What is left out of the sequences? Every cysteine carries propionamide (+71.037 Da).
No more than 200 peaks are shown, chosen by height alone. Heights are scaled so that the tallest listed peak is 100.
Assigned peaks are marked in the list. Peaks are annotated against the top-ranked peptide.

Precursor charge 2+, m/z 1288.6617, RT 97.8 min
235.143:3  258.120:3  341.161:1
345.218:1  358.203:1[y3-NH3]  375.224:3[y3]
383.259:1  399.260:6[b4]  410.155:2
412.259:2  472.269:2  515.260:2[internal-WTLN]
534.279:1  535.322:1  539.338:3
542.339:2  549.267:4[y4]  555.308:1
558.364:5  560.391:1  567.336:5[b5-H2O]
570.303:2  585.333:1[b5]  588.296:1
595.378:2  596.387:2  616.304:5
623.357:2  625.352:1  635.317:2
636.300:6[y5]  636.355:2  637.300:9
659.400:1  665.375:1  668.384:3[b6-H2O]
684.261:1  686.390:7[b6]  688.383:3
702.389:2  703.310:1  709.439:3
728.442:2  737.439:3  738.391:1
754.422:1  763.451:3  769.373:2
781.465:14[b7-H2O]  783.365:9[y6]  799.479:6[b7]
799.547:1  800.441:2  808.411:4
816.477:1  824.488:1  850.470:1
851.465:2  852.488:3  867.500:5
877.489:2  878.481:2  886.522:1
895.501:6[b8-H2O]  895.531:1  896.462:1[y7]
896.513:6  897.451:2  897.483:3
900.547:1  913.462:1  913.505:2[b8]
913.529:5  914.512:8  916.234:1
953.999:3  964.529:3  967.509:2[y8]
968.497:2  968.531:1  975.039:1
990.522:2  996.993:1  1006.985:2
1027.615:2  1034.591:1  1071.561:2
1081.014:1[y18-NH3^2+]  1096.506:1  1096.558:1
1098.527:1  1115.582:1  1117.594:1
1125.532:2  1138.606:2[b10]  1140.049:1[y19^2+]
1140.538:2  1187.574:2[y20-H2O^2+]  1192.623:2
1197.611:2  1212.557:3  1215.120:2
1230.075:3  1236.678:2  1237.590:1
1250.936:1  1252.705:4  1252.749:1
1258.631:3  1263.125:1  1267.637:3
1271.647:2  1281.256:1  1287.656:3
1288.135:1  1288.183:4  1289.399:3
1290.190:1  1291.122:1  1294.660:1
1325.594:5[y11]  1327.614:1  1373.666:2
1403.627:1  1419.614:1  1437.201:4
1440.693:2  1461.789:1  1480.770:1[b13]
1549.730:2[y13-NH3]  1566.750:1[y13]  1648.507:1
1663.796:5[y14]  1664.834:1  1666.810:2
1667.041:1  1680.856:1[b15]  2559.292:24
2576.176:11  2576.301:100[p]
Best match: ALLTWTLNPQIDNEALFSCEVK - 0.99
Formula: C116H182N28O36S | Share of listed intensity explained: 45% | Cleavages seen: 16 of 21 | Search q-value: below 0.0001 | Protein: Immunoglobulin superfamily member 21 (IGSF21, Q96ID5)

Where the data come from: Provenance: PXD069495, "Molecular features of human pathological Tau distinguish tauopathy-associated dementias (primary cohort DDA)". The origin of the sample is Homo sapiens. Recorded for this sample: material: cerebral cortex; clinical group: Alzheimer disease; extract: sarkosyl-insoluble fraction. Cleaved with trypsin. Recorded on timsTOF Pro.